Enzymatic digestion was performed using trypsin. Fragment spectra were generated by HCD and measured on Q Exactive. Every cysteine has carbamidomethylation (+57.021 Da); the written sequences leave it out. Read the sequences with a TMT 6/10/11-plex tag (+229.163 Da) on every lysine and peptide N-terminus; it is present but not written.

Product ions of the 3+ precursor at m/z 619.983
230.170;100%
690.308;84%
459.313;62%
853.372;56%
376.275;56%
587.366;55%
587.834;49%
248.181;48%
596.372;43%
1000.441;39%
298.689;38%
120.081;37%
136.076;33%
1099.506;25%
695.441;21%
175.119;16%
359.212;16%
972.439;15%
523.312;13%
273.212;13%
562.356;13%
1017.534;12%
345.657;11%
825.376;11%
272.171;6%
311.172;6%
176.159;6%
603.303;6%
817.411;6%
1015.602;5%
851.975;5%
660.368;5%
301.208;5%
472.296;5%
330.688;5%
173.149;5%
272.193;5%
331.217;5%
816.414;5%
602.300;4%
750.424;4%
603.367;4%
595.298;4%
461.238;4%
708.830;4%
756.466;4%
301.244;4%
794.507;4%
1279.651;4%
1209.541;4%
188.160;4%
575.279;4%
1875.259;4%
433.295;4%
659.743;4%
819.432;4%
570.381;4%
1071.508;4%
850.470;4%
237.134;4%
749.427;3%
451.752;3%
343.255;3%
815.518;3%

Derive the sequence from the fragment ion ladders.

For the precursor at m/z 619.983 in charge state 3+, the neutral mass is 1856.927 Da.

Start at 19.018 (water plus a proton) and follow the y series from the C-terminus:
y1 376.275: +357.257 = K(+229.16)
y2 523.312: +147.037 = M(+15.99)
y3 660.368: +137.056 = H
Mass difference, last y ion to MH+: 1197.57 = residues not identified by this step

With a proton (1.007) as the starting point, the b ladder from the N-terminus reads:
b1 301.208: +300.201 = A with the terminal +229.16
b2 461.238: +160.030 = C(+57.02)
b3 575.279: +114.041 = N
b4 690.308: +115.029 = D
b5 853.372: +163.064 = Y
b6 1000.441: +147.069 = F
b7 1099.506: +99.065 = V

The complement of y 660.368 lies 99.07 from b 1099.506: V

Peptide matched to the spectrum: ACNDYFVVHM(+15.99)K, computed mass 1856.932 Da.

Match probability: 99%
Assigned peaks: 120.081 [immonium F], 136.076 [immonium Y], 230.170 [tag ion], 273.212 [a(1)], 298.689 [y(3)-CH4SO²⁺], 301.208 [b(1)], 330.688 [y(3)²⁺], 376.275 [y(1)], 459.313 [y(2)-CH4SO], 461.238 [b(2)], 523.312 [y(2)], 575.279 [b(3)], 596.372 [y(3)-CH4SO], 660.368 [y(3)], 690.308 [b(4)], 695.441 [y(4)-CH4SO], 794.507 [y(5)-CH4SO], 825.376 [a(5)], 853.372 [b(5)], 972.439 [a(6)], 1000.441 [b(6)], 1071.508 [a(7)], 1099.506 [b(7)]